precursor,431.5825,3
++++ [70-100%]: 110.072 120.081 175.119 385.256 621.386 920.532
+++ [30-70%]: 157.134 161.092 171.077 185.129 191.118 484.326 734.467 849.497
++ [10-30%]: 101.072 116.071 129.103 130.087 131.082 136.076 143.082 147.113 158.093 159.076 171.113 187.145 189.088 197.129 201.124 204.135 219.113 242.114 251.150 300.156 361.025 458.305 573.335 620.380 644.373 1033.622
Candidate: TSALADLHVPIR
Est. probability: 0.99
Modified residues: none; Precursor error: +0.6 ppm; Share of listed intensity explained: 68%; Bond coverage: 9 of 11; Neutral mass: 1291.726 Da
Peaks accounted for:
- y1, 175.119
- y3, 385.256
- y4, 484.326
- y5, 621.386
- y6, 734.467
- y7, 849.497
- y8, 920.532
- y9, 1033.622
- b2, 189.088
- y1-NH3, 158.093
- b2-H2O, 171.077
- b3-H2O, 242.114
- a2, 161.092
- int(SA-CO), 131.082
- int(AL-CO), 157.134
- int(SA), 159.076
- int(AL), 185.129
- int(VP), 197.129
- int(LH), 251.150
- int(LAD), 300.156
- imm. H, 110.072

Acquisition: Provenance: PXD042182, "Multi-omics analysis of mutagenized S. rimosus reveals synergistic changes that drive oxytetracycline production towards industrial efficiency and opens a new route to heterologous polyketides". Sample organism: Streptomyces rimosus subsp. rimosus. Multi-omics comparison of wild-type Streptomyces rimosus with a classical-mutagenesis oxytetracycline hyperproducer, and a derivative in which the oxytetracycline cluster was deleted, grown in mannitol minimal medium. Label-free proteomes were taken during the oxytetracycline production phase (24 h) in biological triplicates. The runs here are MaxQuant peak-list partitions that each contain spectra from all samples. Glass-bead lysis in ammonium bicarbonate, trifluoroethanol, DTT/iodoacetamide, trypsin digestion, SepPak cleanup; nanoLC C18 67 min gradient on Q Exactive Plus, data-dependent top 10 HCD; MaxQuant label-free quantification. Sample conditions: material: cells. Enzymatic digestion was performed using trypsin. Charge deconvolution was applied to those fragments whose charge was readable.